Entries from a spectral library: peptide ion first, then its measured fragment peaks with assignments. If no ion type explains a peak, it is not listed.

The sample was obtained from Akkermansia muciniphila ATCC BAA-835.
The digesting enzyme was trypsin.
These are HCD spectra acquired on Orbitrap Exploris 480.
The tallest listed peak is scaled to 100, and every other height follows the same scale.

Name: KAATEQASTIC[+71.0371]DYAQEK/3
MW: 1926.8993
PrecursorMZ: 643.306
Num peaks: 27
101.071 11 immonium Q
129.102 33 y1-H2O
136.075 10 immonium Y
147.112 9 y1
258.145 8 y2-H2O
276.154 9 y2
290.081 9 internal-C[+71.0371]D
315.167 10 b6++
350.687 7 b7++
387.187 8 y3-NH3
404.215 10 y3
435.720 9 b9-H2O++
464.196 14 y7++
475.251 19 y4
501.269 13 b5
629.327 23 b6
638.320 49 y5
700.363 27 b7
753.342 41 y6
769.384 15 b8-H2O
787.399 17 b8
870.433 39 b9-H2O
888.442 38 b9
927.388 100 y7
1001.527 15 b10
1040.474 18 y8
1141.516 8 y9
Confidence: 90%